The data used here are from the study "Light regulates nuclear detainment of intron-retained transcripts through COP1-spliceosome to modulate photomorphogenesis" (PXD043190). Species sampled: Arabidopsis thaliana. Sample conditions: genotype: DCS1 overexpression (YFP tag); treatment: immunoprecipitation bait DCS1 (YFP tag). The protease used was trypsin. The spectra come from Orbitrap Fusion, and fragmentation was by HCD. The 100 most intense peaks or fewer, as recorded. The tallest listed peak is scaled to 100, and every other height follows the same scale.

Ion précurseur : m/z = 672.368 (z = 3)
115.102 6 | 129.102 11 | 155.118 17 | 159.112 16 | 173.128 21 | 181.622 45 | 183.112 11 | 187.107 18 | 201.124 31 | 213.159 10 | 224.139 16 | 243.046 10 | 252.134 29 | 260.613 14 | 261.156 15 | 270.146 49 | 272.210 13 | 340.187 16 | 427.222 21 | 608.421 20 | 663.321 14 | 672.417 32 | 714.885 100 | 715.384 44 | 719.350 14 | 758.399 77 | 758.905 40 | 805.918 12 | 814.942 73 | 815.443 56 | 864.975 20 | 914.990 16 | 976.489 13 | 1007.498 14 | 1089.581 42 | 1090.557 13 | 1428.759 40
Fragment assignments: 261.156 (y3 +GGK) | 719.350 (y7) | 976.489 (y9 +EK) | 1089.581 (y10 +I) | 1428.759 (y13 +PEI) | 714.885 (y13 2+) | 758.399 (y14 2+ +S) | 814.942 (y15 2+ +L) | 914.990 (y17 2+ +TV) | 187.107 (b2 +VS) | 129.102 (y1-H2O) | 270.146 (b3-H2O) | 159.112 (a2) | 173.128 (int TV-CO) | 183.112 (int TV-H2O) | 201.124 (int TV) | 213.159 (int VL) | 340.187 (int PEI) | 427.222 (int LSPE) | 715.384 (y13 2+ iso1) | 758.905 (y14 2+ iso1) | 815.443 (y15 2+ iso1)
Putative IDs: {"VSTVLSPEIIEKESEIGGK": "90%"}
Measured neutral mass: 2014.082 Da; Termini: one end was not made by the enzyme